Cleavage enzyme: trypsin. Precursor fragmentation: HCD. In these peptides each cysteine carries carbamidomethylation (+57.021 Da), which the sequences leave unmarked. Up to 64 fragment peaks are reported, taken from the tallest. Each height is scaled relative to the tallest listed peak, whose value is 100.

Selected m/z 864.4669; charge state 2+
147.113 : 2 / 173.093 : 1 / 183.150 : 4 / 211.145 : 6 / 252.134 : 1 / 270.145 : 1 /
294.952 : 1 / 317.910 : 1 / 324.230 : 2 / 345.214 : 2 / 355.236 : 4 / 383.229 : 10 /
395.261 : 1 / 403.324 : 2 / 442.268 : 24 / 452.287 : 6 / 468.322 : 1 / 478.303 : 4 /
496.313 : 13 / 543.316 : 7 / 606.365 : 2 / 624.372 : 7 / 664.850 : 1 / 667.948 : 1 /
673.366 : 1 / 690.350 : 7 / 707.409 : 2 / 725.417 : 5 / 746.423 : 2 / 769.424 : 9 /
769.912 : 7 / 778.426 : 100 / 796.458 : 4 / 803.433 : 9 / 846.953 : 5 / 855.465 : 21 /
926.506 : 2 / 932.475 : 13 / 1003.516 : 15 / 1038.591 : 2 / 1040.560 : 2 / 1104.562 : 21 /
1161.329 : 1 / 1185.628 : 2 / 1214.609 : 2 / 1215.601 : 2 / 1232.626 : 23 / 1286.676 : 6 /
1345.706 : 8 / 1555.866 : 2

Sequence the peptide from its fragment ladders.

Since the precursor at m/z 864.4669 has charge 2+, its neutral mass is 1726.919 Da.

From a start of water plus a proton (19.018), the y ions read from the C-terminal end:
y1 147.113: +128.095 = K
y3 345.214: +198.101 = a gap that could be P + T
y4 442.268: +97.054 = P
y5 543.316: +101.048 = T
y6 690.350: +147.034 = M(+15.99)
y7 803.433: +113.083 = L/I
y8 932.475: +129.042 = E
y9 1003.516: +71.041 = A
y10 1104.562: +101.046 = T
y11 1232.626: +128.064 = Q
y12 1345.706: +113.080 = L/I
Step from the last y ion to MH+: 382.22 = a gap (residues unknown)

b ladder from the N-terminus, baseline proton = 1.007:
b2 173.093: +172.086 = a gap that could be A + T
b3 270.145: +97.052 = P
b4 383.229: +113.084 = L/I
b5 496.313: +113.084 = L/I
b6 624.372: +128.059 = Q
b7 725.417: +101.045 = T
b8 796.458: +71.041 = A
b10 1038.591: +242.133 = a gap that could be E + L/I, or K + N
b11 1185.628: +147.037 = M(+15.99)
b12 1286.676: +101.048 = T

Combined: <gap 172.086>PLLQTAELM(+15.99)TP<gap 198.101>K. These steps give only the mass of each gap. L = Leu or Ile.

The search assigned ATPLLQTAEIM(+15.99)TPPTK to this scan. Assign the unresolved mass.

Gap 172.086 -> AT (172.085)
Gap 198.101 -> PT (198.100)
Peptide mass: 1726.918 Da (calculated).

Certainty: 99%
What each peak is: 147.113 -> y1; 173.093 -> b2; 183.150 -> int. PL-CO; 211.145 -> int. PL; 252.134 -> b3-H2O; 270.145 -> b3; 324.230 -> int. PLL; 345.214 -> y3; 355.236 -> a4; 383.229 -> b4; 442.268 -> y4; 452.287 -> int. PLLQ; 468.322 -> a5; 478.303 -> b5-H2O; 496.313 -> b5; 543.316 -> y5; 606.365 -> b6-H2O; 624.372 -> b6; 664.850 -> y12-NH3++; 690.350 -> y6; 707.409 -> b7-H2O; 725.417 -> b7; 746.423 -> y14-CH4SO++; 769.424 -> y14-H2O++; 769.912 -> y14-NH3++; 778.426 -> y14++; 796.458 -> b8; 803.433 -> y7; 855.465 -> prec-H2O++; 932.475 -> y8; 1003.516 -> y9; 1038.591 -> b10; 1040.560 -> y10-CH4SO; 1104.562 -> y10; 1185.628 -> b11; 1214.609 -> y11-H2O; 1215.601 -> y11-NH3; 1232.626 -> y11; 1286.676 -> b12; 1345.706 -> y12